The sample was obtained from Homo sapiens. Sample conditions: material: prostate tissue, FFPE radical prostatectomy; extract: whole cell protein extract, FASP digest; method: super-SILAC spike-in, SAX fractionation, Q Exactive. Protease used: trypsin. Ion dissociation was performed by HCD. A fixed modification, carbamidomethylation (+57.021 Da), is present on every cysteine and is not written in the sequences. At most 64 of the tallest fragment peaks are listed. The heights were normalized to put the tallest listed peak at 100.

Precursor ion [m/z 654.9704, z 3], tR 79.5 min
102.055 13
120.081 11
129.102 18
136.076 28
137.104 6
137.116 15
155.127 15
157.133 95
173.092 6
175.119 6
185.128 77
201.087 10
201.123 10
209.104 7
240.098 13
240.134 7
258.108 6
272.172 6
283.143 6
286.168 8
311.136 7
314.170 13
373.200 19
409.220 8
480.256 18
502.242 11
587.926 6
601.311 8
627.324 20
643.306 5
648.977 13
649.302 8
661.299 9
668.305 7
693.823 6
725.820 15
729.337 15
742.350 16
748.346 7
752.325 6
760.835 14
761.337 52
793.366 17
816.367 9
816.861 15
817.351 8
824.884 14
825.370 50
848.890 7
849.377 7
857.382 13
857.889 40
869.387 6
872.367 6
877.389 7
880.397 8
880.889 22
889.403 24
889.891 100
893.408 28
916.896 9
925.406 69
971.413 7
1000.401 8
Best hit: ALEKYKEENDDFASFR isolated at M+1
How sure: 0.90
Modifications: none
Source protein: Histidine-rich glycoprotein (HRG, P04196)
Taxon: Homo sapiens
Order not fixed by the main ion series: A1-L2, Y5-E8, S14-F15
Fragment ions:
102.055 13 E immonium
120.081 11 F immonium
129.102 18 n/a
136.076 28 Y immonium
137.104 6 n/a
137.116 15 n/a
155.127 15 n/a
157.133 95 a2
173.092 6 n/a
175.119 6 y1
185.128 77 b2
201.087 10 n/a
201.123 10 n/a
209.104 7 n/a
240.098 13 n/a
240.134 7 n/a
258.108 6 n/a
272.172 6 n/a
283.143 6 n/a
286.168 8 n/a
311.136 7 n/a
314.170 13 b3
373.200 19 n/a
409.220 8 y3
480.256 18 y4
502.242 11 n/a
587.926 6 n/a
601.311 8 n/a
627.324 20 y5
643.306 5 n/a
648.977 13 p-NH3^3
649.302 8 n/a
661.299 9 n/a
668.305 7 b11^2
693.823 6 n/a
725.820 15 n/a
729.337 15 n/a
742.350 16 y6
748.346 7 n/a
752.325 6 y12-NH3^2
760.835 14 y12^2
761.337 52 y12^2 13C
793.366 17 n/a
816.367 9 y13-NH3^2
816.861 15 n/a
817.351 8 n/a
824.884 14 y13^2
825.370 50 n/a
848.890 7 n/a
849.377 7 n/a
857.382 13 y7
857.889 40 n/a
869.387 6 n/a
872.367 6 n/a
877.389 7 n/a
880.397 8 y14-H2O^2
880.889 22 y14-NH3^2
889.403 24 y14^2
889.891 100 n/a
893.408 28 n/a
916.896 9 n/a
925.406 69 n/a
971.413 7 y8
1000.401 8 n/a